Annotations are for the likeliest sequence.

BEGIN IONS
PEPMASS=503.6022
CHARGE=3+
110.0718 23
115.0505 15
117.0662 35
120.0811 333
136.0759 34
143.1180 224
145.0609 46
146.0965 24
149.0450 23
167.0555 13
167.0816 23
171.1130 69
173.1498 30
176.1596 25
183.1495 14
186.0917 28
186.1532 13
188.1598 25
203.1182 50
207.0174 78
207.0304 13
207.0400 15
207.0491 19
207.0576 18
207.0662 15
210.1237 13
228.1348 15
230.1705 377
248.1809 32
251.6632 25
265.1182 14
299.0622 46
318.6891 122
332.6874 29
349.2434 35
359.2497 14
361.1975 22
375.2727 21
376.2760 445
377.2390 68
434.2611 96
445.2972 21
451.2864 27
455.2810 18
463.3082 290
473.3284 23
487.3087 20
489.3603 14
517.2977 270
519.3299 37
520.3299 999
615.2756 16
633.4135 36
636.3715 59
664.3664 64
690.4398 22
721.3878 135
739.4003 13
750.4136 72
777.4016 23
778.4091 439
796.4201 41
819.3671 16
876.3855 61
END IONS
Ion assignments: 376.2760: y1 +K[+229.1629], 463.3082: y2 +S, 520.3299: y3 +G, 633.4135: y4 +L, 690.4398: y5 +G, 377.2390: b1 +[+229.1629]-F, 434.2611: b2 +G, 615.2756: b3 +T[+79.9663], 819.3671: b5 +FG, 876.3855: b6 +G, 359.2497: y1-NH3, 445.2972: y2-H2O, 251.6632: y3-H2O++, 517.2977: b3-H3PO4, 664.3664: b4-H3PO4, 721.3878: b5-H3PO4, 778.4091: b6-H3PO4, 349.2434: a1, 115.0505: int(GG), 117.0662: int(GS-CO), 143.1180: int(GL-CO), 145.0609: int(GS), 171.1130: int(GL), 228.1348: int(GGL), 120.0811: imm. F, 230.1705: intact tag
Top candidate: [+229.1629]-FGT[+79.9663]FGGLGSK[+229.1629]
Match probability: 99%
Mods: a TMT 6/10/11-plex tag on the N-terminus, phosphorylation on T3 and a TMT 6/10/11-plex tag on K10
Elemental formula: C61[13C]8H108N13[15N]2O20P
Theoretical neutral mass: 1507.7842 Da
Mass error: +0.4 ppm
Explained intensity: 79%
From protein: Neuroblast differentiation-associated protein AHNAK (AHNAK, Q09666)
Position in protein: 5822-5831
Organism: Homo sapiens
Observed mass: 1507.785 Da
Order not fixed by the main ion series: F4-G5

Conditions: Organism: Homo sapiens. Sample details: strain: MCF-7; material: cells; mixed conditions: estrogen; estrogen plus rapamycin. Instrument of acquisition: Q Exactive.